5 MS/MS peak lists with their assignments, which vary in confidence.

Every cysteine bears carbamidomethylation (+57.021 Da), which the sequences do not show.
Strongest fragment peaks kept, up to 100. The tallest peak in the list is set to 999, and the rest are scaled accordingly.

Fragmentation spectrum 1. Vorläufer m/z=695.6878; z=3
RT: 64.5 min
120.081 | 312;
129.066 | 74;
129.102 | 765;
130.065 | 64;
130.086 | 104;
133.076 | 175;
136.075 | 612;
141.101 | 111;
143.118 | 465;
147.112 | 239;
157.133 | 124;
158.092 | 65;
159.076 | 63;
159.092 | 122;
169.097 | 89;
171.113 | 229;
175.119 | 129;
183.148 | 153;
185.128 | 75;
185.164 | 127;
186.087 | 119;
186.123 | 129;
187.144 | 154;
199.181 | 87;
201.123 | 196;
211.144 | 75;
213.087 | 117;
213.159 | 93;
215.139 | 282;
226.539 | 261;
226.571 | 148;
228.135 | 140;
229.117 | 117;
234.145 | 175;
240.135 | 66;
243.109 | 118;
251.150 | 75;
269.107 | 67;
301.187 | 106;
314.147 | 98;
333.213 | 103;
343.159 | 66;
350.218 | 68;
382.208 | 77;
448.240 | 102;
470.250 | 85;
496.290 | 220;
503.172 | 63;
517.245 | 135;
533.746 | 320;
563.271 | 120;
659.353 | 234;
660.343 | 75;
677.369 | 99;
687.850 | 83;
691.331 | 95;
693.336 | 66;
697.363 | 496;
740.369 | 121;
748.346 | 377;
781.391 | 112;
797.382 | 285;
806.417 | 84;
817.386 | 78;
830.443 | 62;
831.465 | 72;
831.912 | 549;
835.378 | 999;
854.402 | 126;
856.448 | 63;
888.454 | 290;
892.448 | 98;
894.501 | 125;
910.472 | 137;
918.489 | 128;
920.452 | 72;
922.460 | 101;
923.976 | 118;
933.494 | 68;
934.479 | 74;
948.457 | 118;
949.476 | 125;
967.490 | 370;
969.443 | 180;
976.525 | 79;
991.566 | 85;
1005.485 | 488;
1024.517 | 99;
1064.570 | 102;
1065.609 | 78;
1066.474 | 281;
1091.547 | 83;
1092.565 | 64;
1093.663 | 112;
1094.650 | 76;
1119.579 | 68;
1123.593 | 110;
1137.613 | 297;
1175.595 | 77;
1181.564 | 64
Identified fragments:
- y1 +K, 147.112
- y2 +S, 234.145
- y3 +V, 333.213
- y4 +D, 448.240
- y5 +D, 563.271
- y6 +Q, 691.331
- y7 +G, 748.346
- y8 +S, 835.378
- y9 +I, 948.457
- y10 +G, 1005.485
- y12 +GL, 1175.595
- b2 +LG, 171.113
- b6, 740.369
- b7 +G, 797.382
- b8 +I, 910.472
- b9 +G, 967.490
- y1-H2O, 129.102
- y1-NH3, 130.086
- b3-H2O^2+, 141.101
- b8-H2O, 892.448
- b9-H2O, 949.476
- b11-H2O, 1119.579
- a2, 143.118
- internal GIG, 228.135
- immonium Y, 136.075
Plausible peptides: {"LGKDYYGIGLGISGQDDVSK": 0.99}

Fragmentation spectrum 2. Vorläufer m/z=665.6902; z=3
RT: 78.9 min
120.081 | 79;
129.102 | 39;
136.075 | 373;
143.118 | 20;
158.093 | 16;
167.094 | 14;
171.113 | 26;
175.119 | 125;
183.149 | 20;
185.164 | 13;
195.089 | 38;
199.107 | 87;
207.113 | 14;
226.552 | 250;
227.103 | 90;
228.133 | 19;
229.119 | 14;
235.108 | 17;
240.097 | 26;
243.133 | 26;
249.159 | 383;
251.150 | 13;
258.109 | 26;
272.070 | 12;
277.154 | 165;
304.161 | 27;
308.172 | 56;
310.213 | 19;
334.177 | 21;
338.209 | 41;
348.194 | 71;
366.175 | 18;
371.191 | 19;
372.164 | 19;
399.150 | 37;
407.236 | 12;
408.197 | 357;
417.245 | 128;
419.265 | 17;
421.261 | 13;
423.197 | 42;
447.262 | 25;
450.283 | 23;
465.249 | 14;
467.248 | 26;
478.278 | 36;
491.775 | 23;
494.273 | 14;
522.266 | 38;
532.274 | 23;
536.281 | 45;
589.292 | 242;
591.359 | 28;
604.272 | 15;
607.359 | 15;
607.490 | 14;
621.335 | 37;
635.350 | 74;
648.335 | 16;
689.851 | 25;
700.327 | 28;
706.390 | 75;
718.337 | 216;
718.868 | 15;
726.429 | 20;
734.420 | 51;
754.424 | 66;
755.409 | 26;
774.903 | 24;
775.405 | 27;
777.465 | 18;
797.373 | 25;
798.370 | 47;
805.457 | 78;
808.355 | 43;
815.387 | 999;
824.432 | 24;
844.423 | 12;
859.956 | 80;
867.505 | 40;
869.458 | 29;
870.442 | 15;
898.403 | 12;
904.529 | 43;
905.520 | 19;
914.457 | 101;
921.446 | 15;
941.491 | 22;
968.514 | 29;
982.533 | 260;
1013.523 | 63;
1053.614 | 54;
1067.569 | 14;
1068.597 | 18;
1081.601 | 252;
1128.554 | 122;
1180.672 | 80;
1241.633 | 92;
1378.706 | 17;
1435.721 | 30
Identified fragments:
- y1 +R, 175.119
- y2 +E, 304.161
- y3 +I, 417.245
- y4 +D, 532.274
- y5 +G, 589.292
- y6 +E, 718.337
- y7 +P, 815.387
- y7^2+, 408.197
- y8 +V, 914.457
- y9 +V, 1013.523
- y10 +D, 1128.554
- y11 +L, 1241.633
- y12 +H, 1378.706
- y12^2+, 689.851
- y13 +G, 1435.721
- y14^2+ +L, 774.903
- y15^2+ +V, 824.432
- y16^2+ +A, 859.956
- y17^2+ +Y, 941.491
- b2 +LY, 277.154
- b3 +A, 348.194
- b4 +V, 447.262
- b7 +LGH, 754.424
- b8 +L, 867.505
- b9 +D, 982.533
- b9^2+, 491.775
- b10 +V, 1081.601
- b11 +V, 1180.672
- y1-NH3, 158.093
- y6-H2O, 700.327
- y7-H2O, 797.373
- y7-NH3, 798.370
- a2, 249.159
- a4, 419.265
- a7, 726.429
- a10, 1053.614
- internal AV-CO, 143.118
- internal GH-CO, 167.094
- internal AV, 171.113
- internal GH, 195.089
- internal PE-CO, 199.107
- internal YA-CO, 207.113
- internal PE, 227.103
- internal LD, 229.119
- internal YA, 235.108
- internal IE, 243.133
- internal HL, 251.150
- internal LGH, 308.172
- internal YAV, 334.177
- internal HLD, 366.175
- internal PEGD, 399.150
- internal GHLD, 423.197
- immonium Y, 136.075
- y14^2+ iso1, 775.405
Plausible peptides: {"LYAVLGHLDVVPEGDIER": 0.50, "IYAVLGHLDVVPEGDIER": 0.50}

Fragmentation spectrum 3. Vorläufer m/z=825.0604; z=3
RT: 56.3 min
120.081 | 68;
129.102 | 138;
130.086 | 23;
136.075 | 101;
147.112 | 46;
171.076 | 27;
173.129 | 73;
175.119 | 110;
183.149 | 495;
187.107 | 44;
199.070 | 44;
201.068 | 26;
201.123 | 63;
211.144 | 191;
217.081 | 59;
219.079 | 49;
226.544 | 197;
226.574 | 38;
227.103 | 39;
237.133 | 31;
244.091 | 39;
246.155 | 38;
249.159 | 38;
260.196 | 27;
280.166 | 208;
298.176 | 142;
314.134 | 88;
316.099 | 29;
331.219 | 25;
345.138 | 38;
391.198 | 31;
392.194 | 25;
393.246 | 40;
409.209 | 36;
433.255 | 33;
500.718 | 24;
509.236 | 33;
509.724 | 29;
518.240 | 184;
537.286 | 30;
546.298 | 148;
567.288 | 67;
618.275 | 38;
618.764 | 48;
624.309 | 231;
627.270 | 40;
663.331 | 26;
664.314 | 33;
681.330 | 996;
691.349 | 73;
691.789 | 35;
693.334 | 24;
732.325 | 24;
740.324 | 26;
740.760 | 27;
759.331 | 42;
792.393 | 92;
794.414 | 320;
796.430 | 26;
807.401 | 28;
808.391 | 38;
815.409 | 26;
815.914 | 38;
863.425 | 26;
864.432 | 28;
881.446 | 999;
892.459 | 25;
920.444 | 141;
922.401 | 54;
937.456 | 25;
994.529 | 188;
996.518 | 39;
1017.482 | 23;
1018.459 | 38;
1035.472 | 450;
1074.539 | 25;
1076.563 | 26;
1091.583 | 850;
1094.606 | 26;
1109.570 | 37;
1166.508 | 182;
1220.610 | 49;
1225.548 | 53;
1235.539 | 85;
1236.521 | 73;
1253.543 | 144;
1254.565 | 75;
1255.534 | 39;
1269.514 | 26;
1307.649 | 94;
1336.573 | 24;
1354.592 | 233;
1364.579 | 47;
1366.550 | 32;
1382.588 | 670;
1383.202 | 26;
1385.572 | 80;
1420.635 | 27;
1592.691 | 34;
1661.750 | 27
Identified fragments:
- y1 +R, 175.119
- y2 +A, 246.155
- y5 +GTY, 567.288
- y6 +G, 624.309
- y7 +G, 681.330
- y8 +I, 794.414
- y9 +S, 881.446
- y10 +I, 994.529
- y11 +P, 1091.583
- y11^2+, 546.298
- y13 +SE, 1307.649
- b3 +IYR, 433.255
- b6 +EET, 792.393
- b7 +Q, 920.444
- b8 +D, 1035.472
- b8^2+, 518.240
- b9 +M, 1166.508
- b10 +S, 1253.543
- b10^2+, 627.270
- b11 +E, 1382.588
- b12^2+ +P, 740.324
- y3-NH3, 392.194
- y11-H2O^2+, 537.286
- b8-H2O^2+, 509.236
- b8-NH3^2+, 509.724
- b10-H2O, 1235.539
- b10-NH3, 1236.521
- b10-H2O^2+, 618.275
- b10-NH3^2+, 618.764
- b11-H2O, 1364.579
- b14-H2O, 1661.750
- a2, 249.159
- a10, 1225.548
- a11, 1354.592
- internal IS-CO, 173.129
- internal PI-CO, 183.149
- internal SE-H2O, 199.070
- internal MS-H2O, 201.068
- internal IS, 201.123
- internal PI, 211.144
- internal SE, 217.081
- internal MS, 219.079
- internal EP, 227.103
- internal QD, 244.091
- internal PIS-H2O, 280.166
- internal PIS, 298.176
- internal SEP, 314.134
- internal TQD, 345.138
- immonium Y, 136.075
Plausible peptides: {"IYREETQDMSEPISIGGGTYAR": 0.99}

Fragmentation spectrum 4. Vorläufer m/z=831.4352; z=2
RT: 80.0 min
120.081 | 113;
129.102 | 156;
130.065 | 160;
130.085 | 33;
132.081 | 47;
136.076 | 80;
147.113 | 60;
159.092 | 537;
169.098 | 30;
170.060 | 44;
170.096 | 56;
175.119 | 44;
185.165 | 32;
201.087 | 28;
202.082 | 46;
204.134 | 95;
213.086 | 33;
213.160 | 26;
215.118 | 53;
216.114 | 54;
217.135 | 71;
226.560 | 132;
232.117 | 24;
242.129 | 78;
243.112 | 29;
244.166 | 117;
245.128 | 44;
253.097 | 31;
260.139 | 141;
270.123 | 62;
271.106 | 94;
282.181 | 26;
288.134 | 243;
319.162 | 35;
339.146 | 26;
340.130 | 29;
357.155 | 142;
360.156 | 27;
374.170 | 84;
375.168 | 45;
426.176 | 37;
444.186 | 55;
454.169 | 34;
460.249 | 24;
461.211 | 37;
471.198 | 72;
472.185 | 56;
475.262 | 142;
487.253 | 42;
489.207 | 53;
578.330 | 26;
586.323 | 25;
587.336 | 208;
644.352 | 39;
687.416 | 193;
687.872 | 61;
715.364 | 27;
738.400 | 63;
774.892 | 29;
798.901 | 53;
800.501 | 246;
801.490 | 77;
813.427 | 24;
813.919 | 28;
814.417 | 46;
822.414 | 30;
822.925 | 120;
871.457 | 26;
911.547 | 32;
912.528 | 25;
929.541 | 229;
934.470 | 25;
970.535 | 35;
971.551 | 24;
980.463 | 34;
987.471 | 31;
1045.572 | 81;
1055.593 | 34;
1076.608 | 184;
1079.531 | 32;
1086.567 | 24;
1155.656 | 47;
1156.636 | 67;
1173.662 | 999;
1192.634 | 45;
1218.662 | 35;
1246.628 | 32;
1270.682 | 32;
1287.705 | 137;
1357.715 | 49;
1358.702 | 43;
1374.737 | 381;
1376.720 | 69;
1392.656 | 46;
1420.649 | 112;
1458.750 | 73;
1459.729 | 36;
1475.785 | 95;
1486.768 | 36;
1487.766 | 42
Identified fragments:
- y1 +K, 147.113
- y2 +G, 204.134
- y3 +D, 319.162
- y4 +R, 475.262
- y6 +VI, 687.416
- y7 +L, 800.501
- y8 +E, 929.541
- y9 +F, 1076.608
- y10 +P, 1173.662
- y10^2+, 587.336
- y11 +N, 1287.705
- y11^2+, 644.352
- y12 +S, 1374.737
- y12^2+, 687.872
- y13 +T, 1475.785
- y13^2+, 738.400
- b2 +WT, 288.134
- b3 +S, 375.168
- b4 +N, 489.207
- b12, 1458.750
- y1-H2O, 129.102
- y1-NH3, 130.085
- y10-H2O, 1155.656
- y10-NH3, 1156.636
- y10-H2O^2+, 578.330
- y11-NH3, 1270.682
- y12-NH3, 1357.715
- b2-H2O, 270.123
- b3-H2O, 357.155
- b4-H2O, 471.198
- b4-NH3, 472.185
- a2, 260.139
- a4, 461.211
- prec-NH3^2+, 822.925
- internal LV-CO, 185.165
- internal SN, 202.082
- internal LV, 213.160
- internal PF-CO, 217.135
- internal PF, 245.128
- internal PFE, 374.170
- internal PFEL, 487.253
- internal PFELV, 586.323
- immonium F, 120.081
- immonium W, 159.092
Plausible peptides: {"WTSNPFELVIRDGK": 0.99}

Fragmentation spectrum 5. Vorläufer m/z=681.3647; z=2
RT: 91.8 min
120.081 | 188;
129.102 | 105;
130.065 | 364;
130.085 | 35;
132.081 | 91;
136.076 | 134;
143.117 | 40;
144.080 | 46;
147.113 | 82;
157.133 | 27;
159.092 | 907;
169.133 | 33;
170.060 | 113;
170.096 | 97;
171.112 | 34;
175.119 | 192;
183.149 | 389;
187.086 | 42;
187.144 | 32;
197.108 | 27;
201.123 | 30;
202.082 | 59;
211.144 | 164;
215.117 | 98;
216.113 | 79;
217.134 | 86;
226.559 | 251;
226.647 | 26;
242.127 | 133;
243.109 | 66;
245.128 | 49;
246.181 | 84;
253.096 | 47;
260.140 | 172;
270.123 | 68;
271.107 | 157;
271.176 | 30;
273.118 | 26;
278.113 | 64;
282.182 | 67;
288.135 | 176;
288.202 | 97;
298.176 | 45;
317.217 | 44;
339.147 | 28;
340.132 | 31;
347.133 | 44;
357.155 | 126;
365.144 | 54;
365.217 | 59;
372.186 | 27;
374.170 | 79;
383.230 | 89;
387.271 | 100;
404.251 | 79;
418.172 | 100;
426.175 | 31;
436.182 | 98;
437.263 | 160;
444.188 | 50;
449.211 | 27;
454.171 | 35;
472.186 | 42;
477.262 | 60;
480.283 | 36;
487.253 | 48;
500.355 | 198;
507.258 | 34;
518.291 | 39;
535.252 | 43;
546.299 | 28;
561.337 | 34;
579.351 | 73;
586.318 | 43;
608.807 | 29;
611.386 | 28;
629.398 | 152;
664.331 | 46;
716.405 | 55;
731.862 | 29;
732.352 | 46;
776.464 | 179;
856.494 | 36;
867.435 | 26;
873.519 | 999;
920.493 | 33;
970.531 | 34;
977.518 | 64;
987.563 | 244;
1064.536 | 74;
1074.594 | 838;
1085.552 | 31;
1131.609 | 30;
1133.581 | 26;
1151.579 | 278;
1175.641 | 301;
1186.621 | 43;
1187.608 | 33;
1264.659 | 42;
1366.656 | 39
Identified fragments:
- y1 +R, 175.119
- y2 +I, 288.202
- y3 +V, 387.271
- y4 +L, 500.355
- y5 +E, 629.398
- y6 +F, 776.464
- y7 +P, 873.519
- y7^2+, 437.263
- y8 +N, 987.563
- y9 +S, 1074.594
- y10 +T, 1175.641
- b2 +WT, 288.135
- b10, 1187.608
- y2-NH3, 271.176
- y5-H2O, 611.386
- y7-NH3, 856.494
- y8-NH3, 970.531
- b2-H2O, 270.123
- b3-H2O, 357.155
- b4-NH3, 472.186
- a2, 260.140
- internal SN, 202.082
- internal PF-CO, 217.134
- internal PF, 245.128
- internal PFE, 374.170
- internal PFEL, 487.253
- immonium F, 120.081
- immonium W, 159.092
Plausible peptides: {"WTSNPFELVIR": 0.99}

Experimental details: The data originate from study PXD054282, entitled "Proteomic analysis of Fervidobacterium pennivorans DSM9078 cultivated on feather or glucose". Taxonomy: Fervidobacterium pennivorans DSM 9078. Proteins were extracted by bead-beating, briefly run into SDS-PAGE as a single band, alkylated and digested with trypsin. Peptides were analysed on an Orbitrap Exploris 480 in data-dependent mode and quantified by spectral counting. Proteolysis: trypsin. Run on Orbitrap Exploris 480.